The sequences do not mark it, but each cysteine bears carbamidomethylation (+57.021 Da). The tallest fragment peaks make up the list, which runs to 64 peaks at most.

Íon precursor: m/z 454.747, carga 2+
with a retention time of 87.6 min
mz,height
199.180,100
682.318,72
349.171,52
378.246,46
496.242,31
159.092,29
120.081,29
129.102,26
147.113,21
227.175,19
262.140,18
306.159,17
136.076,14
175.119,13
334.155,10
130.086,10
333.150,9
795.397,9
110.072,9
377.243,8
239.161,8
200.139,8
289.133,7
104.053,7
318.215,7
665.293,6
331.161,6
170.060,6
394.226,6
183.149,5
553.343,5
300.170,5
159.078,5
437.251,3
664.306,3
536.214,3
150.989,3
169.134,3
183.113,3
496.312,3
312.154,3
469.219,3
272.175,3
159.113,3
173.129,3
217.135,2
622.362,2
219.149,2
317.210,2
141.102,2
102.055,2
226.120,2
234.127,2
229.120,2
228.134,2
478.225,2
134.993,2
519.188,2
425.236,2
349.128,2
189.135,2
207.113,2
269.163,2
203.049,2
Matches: {"LIWFSDK": 0.99}
Matched intensity: 69%; Cleavages seen: 6 of 6; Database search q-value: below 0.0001; Taxon: Homo sapiens; Measured neutral mass: 907.479 Da; Order not shown by the fragments: none
What each peak is: Imm-F = 120.081, y1-18 = 129.102, y1-17 = 130.086, y1 = 147.113, Imm-W = 159.092, a2 = 199.180, b2 = 227.175, y2 = 262.140, int IW-28 = 272.175, int IW = 300.170, int WF-28 = 306.159, y3-18 = 331.161, y5-17(2+) = 333.150, int WF = 334.155, y3 = 349.171, y4-18 = 478.225, y4 = 496.242, int WFSD = 536.214, y5-18 = 664.306, y5-17 = 665.293, y5 = 682.318, y6 = 795.397

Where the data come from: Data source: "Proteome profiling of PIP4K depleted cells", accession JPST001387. The sample originates from Homo sapiens. Recorded for this sample: strain: U2OS; material: cells. The proteins had been digested by trypsin. Run on Q Exactive.